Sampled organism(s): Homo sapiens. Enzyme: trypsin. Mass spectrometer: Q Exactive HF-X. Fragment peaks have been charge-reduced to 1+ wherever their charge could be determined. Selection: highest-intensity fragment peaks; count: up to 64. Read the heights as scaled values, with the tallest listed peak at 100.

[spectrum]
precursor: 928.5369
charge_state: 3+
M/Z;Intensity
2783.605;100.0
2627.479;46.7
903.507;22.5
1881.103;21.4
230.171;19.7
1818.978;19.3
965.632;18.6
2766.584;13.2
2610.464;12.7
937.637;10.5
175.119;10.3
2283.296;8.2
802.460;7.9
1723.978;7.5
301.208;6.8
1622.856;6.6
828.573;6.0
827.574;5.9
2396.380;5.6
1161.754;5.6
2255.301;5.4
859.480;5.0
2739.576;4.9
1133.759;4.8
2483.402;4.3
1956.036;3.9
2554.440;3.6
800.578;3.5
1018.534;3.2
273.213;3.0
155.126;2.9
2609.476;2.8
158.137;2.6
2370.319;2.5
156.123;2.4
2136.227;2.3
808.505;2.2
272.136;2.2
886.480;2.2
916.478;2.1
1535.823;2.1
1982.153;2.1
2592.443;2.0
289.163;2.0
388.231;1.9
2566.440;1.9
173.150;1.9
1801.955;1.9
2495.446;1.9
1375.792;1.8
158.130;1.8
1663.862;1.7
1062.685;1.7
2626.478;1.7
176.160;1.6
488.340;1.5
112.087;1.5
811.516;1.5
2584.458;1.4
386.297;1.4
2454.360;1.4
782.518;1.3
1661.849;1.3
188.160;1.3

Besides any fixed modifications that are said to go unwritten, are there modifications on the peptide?
Yes, the peptide has a TMT 6/10/11-plex tag on the N-terminus, a TMT 6/10/11-plex tag on K4, carbamidomethylation on C9 and a TMT 6/10/11-plex tag on K10.

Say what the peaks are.
y(1) +R 175.119 | y(2) +N 289.163 | y(3) +V 388.231 | y(7) 802.460 | y(8) +T 903.507 | y(9) +D 1018.534 | y(10) +K(+229.16) 1375.792 | y(11) +C(+57.02) 1535.823 | y(12) +S 1622.856 | y(14) +PV 1818.978 | y(15) +H 1956.036 | y(17) +GK(+229.16) 2370.319 | y(18) +L 2483.402 | b(1) +(+229.16)-A 301.208 | b(4) +LGK(+229.16) 828.573 | b(5) +H 965.632 | b(6) +P 1062.685 | b(7) +V 1161.754 | b(11) 1881.103 | b(12) +T 1982.153 | b(14) +PG 2136.227 | b(15) +F 2283.296 | b(16) +I 2396.380 | b(17) +V 2495.446 | b(18) +N 2609.476 | y(2)-17 272.136 | y(8)-17 886.480 | y(14)-17 1801.955 | b(18)-17 2592.443 | a(1) 273.213 | a(2) 386.297 | a(4) 800.578 | a(5) 937.637 | a(7) 1133.759 | a(15) 2255.301 | precursor 2783.605 | PVSC(+57.02)K(+229.16)D internal 916.478 | imm. R-17 112.087 | cleaved tag 230.171

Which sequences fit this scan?
(+229.16)-ALGK(+229.16)HPVSC(+57.02)K(+229.16)DTPGFIVNR
ID confidence: confident, 99%

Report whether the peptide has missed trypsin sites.
2 altogether: after K4 and K10.

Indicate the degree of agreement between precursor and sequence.
The calculated value is m/z 928.5368, and the resulting error is +0.1 ppm.

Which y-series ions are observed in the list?
y1, y2, y3, y7, y8, y9, y10, y11, y12, y14, y15, y17 and y18.

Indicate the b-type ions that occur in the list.
b1, b4, b5, b6, b7, b11, b12, b14, b15, b16, b17 and b18.